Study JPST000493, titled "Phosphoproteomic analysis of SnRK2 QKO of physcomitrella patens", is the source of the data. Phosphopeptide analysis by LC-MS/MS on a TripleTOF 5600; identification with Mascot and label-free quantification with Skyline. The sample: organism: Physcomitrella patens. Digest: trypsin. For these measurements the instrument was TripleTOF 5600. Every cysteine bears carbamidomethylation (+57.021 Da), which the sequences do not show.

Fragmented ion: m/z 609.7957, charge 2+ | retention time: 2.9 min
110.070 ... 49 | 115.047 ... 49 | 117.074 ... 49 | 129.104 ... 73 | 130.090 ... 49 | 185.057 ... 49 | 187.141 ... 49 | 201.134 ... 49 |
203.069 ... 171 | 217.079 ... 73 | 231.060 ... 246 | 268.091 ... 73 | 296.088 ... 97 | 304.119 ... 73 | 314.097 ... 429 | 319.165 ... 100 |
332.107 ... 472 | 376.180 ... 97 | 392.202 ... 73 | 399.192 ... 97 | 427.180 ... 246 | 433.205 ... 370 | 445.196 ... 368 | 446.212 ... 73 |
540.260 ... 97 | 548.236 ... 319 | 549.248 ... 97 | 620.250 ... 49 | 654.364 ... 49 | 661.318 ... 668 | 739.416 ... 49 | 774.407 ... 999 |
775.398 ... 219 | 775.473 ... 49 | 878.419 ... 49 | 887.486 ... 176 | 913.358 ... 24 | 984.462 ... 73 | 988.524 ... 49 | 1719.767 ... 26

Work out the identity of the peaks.
129.104 [y(1)-18], 203.069 [a(2)], 231.060 [b(2)], 304.119 [a(3)], 314.097 [b(3)-18], 319.165 [y(3)], 332.107 [b(3)], 376.180 [y(4)], 427.180 [b(4)-18], 433.205 [y(5)], 445.196 [b(4)], 540.260 [b(5)-18], 548.236 [y(6)], 661.318 [y(7)], 774.407 [y(8)], 887.486 [y(9)], 988.524 [y(10)]

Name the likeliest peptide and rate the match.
{"DDTIILDGGGDK": "99%"}